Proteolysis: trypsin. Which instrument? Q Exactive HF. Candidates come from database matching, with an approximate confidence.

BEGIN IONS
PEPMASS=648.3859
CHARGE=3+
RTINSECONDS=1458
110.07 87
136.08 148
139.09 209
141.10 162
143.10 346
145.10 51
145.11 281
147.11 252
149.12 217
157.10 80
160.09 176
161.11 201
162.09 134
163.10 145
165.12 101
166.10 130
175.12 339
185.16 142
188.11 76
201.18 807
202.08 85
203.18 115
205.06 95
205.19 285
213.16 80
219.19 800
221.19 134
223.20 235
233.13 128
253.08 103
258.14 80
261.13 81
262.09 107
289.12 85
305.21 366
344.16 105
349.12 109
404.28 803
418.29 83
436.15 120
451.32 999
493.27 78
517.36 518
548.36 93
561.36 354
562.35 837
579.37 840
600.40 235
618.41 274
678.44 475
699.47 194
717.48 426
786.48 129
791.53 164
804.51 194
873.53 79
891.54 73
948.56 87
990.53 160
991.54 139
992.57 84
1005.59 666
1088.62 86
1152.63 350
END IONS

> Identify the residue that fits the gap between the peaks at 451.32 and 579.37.
The peaks are 128.05 apart, matching glutamine (Q) with residue mass 128.06.

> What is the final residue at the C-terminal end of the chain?
K = lysine.

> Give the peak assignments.
int(LV-CO) 185.16, int(SGG) 202.08, int(GM(ox)) 205.06, int(LV) 213.16, int(M(ox)L-CO) 233.13, int(M(ox)L) 261.13, int(GGM(ox)) 262.09, int(SSGG) 289.12, tag ion 305.21, int(SGGM(ox)) 349.12, b_1 404.28, y_1 451.32, b_2 517.36, y_2-H2O 561.36, y_2-NH3 562.35, y_2 579.37, b_3-H2O 600.40, b_3 618.41, y_3 678.44, b_4-H2O 699.47, b_4 717.48, y_4 791.53, b_5 804.51, b_6-H2O 873.53, b_6 891.54, b_7 948.56, b_8 1005.59, b_9-CH4SO 1088.62, b_9 1152.63

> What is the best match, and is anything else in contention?
(itraq8)-VITVSSGGM(ox)LVQK(itraq8) (high)